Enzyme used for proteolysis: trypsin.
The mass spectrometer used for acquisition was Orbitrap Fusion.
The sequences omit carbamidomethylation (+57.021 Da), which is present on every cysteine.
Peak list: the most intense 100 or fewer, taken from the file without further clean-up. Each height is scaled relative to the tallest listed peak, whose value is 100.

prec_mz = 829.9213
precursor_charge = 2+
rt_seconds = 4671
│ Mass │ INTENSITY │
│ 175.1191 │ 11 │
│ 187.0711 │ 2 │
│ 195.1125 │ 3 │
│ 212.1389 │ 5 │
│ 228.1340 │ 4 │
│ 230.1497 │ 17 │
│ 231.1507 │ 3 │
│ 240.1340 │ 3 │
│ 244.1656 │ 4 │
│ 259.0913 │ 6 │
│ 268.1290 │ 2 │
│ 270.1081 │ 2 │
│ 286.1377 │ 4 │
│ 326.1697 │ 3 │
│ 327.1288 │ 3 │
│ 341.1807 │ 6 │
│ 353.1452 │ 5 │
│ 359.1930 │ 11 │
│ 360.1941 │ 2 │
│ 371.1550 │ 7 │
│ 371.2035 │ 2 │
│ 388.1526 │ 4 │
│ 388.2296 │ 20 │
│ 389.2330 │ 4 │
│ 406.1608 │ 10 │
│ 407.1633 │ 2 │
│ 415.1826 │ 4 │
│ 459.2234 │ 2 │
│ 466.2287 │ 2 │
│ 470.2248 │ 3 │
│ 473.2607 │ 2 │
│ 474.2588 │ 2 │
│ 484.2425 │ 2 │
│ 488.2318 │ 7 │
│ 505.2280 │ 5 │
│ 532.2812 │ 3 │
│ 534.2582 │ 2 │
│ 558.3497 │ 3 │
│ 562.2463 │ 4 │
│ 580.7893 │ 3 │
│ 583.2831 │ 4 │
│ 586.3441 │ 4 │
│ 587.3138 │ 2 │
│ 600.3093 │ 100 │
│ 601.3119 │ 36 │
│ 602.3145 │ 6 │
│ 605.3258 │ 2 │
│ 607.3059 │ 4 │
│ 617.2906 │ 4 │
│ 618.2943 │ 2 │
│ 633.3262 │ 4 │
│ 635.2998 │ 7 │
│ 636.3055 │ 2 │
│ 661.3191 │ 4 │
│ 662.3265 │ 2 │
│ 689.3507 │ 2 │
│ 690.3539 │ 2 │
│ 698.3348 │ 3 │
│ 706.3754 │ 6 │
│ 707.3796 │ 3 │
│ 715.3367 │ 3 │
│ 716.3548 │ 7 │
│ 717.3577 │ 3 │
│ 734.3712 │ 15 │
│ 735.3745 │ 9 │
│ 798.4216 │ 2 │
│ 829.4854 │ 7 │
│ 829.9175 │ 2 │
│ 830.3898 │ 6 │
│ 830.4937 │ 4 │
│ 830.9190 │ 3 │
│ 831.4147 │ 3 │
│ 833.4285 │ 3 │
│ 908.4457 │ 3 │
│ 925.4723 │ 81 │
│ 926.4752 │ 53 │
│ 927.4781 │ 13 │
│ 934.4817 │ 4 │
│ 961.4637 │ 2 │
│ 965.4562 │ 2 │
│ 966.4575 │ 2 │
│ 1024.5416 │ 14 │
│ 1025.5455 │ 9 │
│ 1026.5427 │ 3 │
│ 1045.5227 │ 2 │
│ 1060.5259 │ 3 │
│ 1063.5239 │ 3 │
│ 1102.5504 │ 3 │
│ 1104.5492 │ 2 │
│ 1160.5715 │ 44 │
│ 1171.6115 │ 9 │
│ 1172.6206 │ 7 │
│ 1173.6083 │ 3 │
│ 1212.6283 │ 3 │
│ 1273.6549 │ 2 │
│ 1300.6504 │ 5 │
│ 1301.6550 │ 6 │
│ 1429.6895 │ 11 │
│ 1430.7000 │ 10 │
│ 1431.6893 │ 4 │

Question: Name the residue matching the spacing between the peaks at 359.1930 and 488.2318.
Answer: For a gap of 129.0388, the match is glutamate (E), with residue mass 129.0426.

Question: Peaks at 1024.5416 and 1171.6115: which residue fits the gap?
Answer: The difference is 147.0699, which corresponds to phenylalanine (F), residue mass 147.0684.

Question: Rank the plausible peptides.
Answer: TKEEFVPIDPDNVR, confident

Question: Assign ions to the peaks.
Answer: {"175.1191": "y1", "388.2296": "y3", "600.3093": "y5", "715.3367": "y6", "925.4723": "y8", "1024.5416": "y9", "1171.6115": "y10", "1300.6504": "y11", "1429.6895": "y12", "230.1497": "b2", "359.1930": "b3", "488.2318": "b4", "635.2998": "b5", "734.3712": "b6", "371.2035": "y3-NH3", "583.2831": "y5-NH3", "908.4457": "y8-NH3", "212.1389": "b2-H2O", "341.1807": "b3-H2O", "470.2248": "b4-H2O", "617.2906": "b5-H2O", "716.3548": "b6-H2O", "607.3059": "a5", "706.3754": "a6", "829.9175": "p 2+", "259.0913": "internal EE", "326.1697": "internal PID", "327.1288": "internal PDN", "388.1526": "internal EEF-H2O", "406.1608": "internal EEF", "505.2280": "internal EEFV", "534.2582": "internal KEEF", "231.1507": "b2 M+1", "360.1941": "b3 M+1", "389.2330": "y3 M+1", "407.1633": "internal EEF M+1", "601.3119": "y5 M+1", "602.3145": "y5 M+2", "618.2943": "b5-H2O M+1", "636.3055": "b5 M+1", "707.3796": "a6 M+1", "717.3577": "b6-H2O M+1", "735.3745": "b6 M+1", "926.4752": "y8 M+1", "927.4781": "y8 M+2", "1025.5455": "y9 M+1", "1026.5427": "y9 M+2", "1172.6206": "y10 M+1", "1301.6550": "y11 M+1", "1430.7000": "y12 M+1"}